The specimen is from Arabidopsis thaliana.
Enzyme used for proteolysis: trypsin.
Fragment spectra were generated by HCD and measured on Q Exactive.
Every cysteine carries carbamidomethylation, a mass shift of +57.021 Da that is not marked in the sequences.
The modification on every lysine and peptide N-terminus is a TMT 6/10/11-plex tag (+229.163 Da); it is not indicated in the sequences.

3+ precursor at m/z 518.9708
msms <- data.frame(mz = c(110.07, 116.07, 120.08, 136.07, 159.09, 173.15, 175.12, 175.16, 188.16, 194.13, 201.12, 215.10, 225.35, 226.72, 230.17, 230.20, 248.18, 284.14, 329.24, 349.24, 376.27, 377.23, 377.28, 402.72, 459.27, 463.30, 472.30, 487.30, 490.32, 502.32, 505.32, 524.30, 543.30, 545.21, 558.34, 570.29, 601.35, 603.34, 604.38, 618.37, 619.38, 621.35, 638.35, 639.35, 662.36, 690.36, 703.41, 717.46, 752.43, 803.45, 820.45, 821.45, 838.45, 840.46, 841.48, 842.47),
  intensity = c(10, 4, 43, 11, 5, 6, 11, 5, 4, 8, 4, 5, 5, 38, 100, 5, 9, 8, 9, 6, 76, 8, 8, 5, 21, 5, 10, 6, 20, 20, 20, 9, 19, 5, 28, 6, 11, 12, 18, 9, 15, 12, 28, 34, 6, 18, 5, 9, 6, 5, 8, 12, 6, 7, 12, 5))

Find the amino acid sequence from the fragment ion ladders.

The precursor, m/z 518.9708 with charge state 3+, has neutral mass 1553.891 Da.

Take water plus a proton (19.018) as the start and read the y series from the C-terminus:
y1 376.27: +357.25 = K(+229.16)
y2 490.32: +114.05 = N
y3 618.37: +128.05 = Q
MH+ - last y ion: 936.53 = a gap that this step does not resolve

The b series goes from the N-terminus, and its starting value is a proton (1.007):
b1 377.23: +376.22 = F with the terminal +229.16
b2 524.30: +147.07 = F
b3 638.35: +114.05 = N

From b 638.35, y 618.37 and the neutral mass: 299.19 = a gap that this step does not resolve

Reading, N- to C-terminus: FFN{299.19}QNK (unresolved stretches are given as masses).

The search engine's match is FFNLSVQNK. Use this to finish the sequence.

299.19: LSV, 299.185 by calculation
Peptide mass: 1553.897 Da (calculated).

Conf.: near certain, 99%
Peak identities:
ion	m/z
y1	376.27
y2	490.32
y3	618.37
b1	377.23
b2	524.30
b3	638.35
y2-H2O	472.30
y3-NH3	601.35
b5-H2O	820.45
a1	349.24
Imm-F	120.08
tag ion	230.17
y1 isotope	377.28